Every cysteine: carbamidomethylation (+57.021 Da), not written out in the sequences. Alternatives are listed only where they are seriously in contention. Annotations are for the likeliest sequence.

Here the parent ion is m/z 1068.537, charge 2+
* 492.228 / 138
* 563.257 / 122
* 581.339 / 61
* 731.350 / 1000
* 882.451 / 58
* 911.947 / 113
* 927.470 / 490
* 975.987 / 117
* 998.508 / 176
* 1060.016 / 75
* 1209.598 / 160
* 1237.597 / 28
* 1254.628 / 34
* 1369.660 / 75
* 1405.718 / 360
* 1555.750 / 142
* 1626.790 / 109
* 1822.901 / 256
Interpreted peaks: y4 (492.228), y5 +A (563.257), y7 +PA (731.350), y9 +PV (927.470), y10 +A (998.508), y12 +QQ (1254.628), y13 +D (1369.660), y14 +W (1555.750), y15 +A (1626.790), y17 +PV (1822.901), y17++ (911.947), y18++ +K (975.987), b6 (581.339), b8 +WD (882.451), b11 +QQA (1209.598), b13 +PV (1405.718), y12-NH3 (1237.597), prec-NH3++ (1060.016)
Best hit: GQKPVAWDQQAPVPAACQGK (prob. 99%)
Molecular formula: C93H146N28O28S
Monoisotopic mass: 2135.0582 Da
Explained intensity: 100%
Bond coverage: 11 of 19
Taxon: Pseudomonas putida
Neutral mass: 2135.059 Da

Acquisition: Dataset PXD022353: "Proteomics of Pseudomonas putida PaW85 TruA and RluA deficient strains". Organism(s): Pseudomonas putida KT2440. Sample conditions: strain: PaW85 (KT2440 isogenic); material: whole cells; genotype: wild type; medium: M9 glucose + casamino acids; time: mid-log phase. Digestion was done with trypsin. Spectrometer: LTQ Orbitrap XL.